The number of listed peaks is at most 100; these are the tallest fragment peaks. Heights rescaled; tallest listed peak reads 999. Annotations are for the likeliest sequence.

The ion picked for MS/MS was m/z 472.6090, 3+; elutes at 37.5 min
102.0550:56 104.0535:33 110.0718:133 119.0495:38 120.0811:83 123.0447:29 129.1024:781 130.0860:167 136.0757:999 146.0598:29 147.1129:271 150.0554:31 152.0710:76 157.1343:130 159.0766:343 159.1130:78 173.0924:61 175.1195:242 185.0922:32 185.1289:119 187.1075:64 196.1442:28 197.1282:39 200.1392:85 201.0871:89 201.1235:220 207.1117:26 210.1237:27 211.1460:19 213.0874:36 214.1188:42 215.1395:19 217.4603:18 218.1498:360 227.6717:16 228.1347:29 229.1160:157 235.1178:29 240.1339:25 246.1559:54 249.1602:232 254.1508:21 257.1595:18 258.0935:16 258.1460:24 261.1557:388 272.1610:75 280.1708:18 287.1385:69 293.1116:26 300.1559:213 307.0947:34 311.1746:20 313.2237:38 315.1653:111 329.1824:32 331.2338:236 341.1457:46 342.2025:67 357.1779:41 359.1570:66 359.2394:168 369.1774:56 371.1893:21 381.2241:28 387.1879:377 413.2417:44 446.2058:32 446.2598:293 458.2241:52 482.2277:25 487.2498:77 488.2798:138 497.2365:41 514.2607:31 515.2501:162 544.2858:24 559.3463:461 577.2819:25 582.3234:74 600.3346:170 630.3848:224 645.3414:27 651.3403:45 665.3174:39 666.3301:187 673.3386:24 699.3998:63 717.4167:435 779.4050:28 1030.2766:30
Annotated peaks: y1 147.1129, y2 218.1498, y3 331.2338, y4 446.2598, y5 559.3463, y6 630.3848, y7 717.4167, b3 313.2237, b5++ 272.1610, b6 600.3346, b7 699.3998, y1-H2O 129.1024, y1-NH3 130.0860, y2-H2O 200.1392, y2-NH3 201.1235, b6-H2O 582.3234, int. TGV-H2O 240.1339, int. TGV 258.1460, int. ALD 300.1559, int. GVSA 315.1653, int. KAE 329.1824, int. LDI 342.2025, int. AETG 359.1570, int. ETGV 387.1879, int. ALDI 413.2417, imm E 102.0550
Peptide matches: {"IKAETGVSALDIAK": "high"}
Molecular formula: C62H110N16O21
Error: +1.4 ppm
Backbone bonds with an ion: 10 of 13
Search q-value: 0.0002
From protein: Probable glycine dehydrogenase (decarboxylating) subunit 2 (gcvP2, S6A4C1)
Residues: 382-395
Residues the ladder does not order: I1-A3, E4-T5

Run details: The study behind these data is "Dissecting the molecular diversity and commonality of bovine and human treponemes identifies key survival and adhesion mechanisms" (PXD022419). Experimental condition: organism: Treponema pedis; material: cell pellet. The proteins underwent trypsin digestion. The mass spectrometer used for acquisition was Q Exactive.